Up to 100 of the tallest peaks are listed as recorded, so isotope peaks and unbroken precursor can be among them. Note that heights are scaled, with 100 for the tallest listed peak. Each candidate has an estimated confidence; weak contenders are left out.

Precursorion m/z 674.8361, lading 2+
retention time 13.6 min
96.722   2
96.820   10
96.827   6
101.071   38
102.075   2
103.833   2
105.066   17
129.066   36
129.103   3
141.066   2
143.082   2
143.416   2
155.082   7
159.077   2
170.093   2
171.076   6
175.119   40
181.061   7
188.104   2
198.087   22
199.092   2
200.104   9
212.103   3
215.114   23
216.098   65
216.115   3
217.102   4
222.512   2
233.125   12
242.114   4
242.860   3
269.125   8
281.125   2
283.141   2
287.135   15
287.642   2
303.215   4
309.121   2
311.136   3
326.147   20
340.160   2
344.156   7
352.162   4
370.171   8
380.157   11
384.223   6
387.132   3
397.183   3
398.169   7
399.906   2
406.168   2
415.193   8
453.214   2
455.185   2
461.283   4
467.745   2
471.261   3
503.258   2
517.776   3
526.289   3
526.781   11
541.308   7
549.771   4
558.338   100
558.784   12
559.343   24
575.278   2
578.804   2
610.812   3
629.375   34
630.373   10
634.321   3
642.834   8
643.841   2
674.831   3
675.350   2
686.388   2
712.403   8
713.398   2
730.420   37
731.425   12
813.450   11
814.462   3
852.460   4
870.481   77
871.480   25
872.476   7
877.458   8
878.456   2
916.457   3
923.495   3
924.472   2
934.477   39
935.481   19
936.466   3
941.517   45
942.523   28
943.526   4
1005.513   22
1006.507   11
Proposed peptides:
  GASQAGM[Oxidation]TAPGTKR, probability 0.99
Modifications: oxidation on M7 | Mass error: +0.9 ppm | Explained intensity: 78% | Bond coverage: 11 of 13 | Source protein: Calponin-1 (CNN1, P51911) | Species: Homo sapiens | Stretches of unproven order: G1-A2, G11-T12
Fragment annotation:
* 101.071 = a2
* 102.075 = a2 iso1
* 129.066 = b2
* 141.066 = int. AS-H2O
* 155.082 = int. PG
* 159.077 = int. AS
* 175.119 = y1
* 188.104 = a3
* 198.087 = b3-H2O
* 199.092 = b3-H2O iso1
* 200.104 = int. QA
* 216.098 = b3
* 217.102 = b3 iso1
* 269.125 = int. ASQ-H2O
* 287.135 = int. ASQ
* 303.215 = y2
* 326.147 = b4-H2O
* 344.156 = b4
* 384.223 = int. PGTK
* 397.183 = b5-H2O
* 398.169 = b5-NH3
* 415.193 = b5
* 455.185 = b6-NH3
* 461.283 = y4
* 467.745 = y9 2+
* 471.261 = y10-CH4SO 2+
* 503.258 = y10 2+
* 541.308 = y5-NH3
* 558.338 = y5
* 558.784 = y11-NH3 2+
* 559.343 = y5 iso1
* 578.804 = y12-CH4SO 2+
* 610.812 = y12 2+
* 629.375 = y6
* 630.373 = y6 iso1
* 642.834 = precursor-CH4SO 2+
* 712.403 = y7-H2O
* 730.420 = y7
* 731.425 = y7 iso1
* 870.481 = y9-CH4SO
* 871.480 = y9-CH4SO iso1
* 877.458 = y8
* 878.456 = y8 iso1
* 934.477 = y9
* 935.481 = y9 iso1
* 941.517 = y10-CH4SO
* 942.523 = y10-CH4SO iso1
* 943.526 = y10-CH4SO iso2
* 1005.513 = y10

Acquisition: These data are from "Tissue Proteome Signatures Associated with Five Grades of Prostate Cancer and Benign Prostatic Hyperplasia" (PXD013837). The sample was taken from Homo sapiens. Label-free proteomics profiled prostate tissues from prostate cancer patients across five Gleason-based grades relative to benign prostatic hyperplasia to find proteins that separate low and high grade disease. This deposit contains only the five benign prostatic hyperplasia tissues. Conditions of this sample: material: prostate tissue; clinical group: benign prostatic hyperplasia. The protease used was trypsin. Acquisition details: instrument Q Exactive, fragmentation HCD.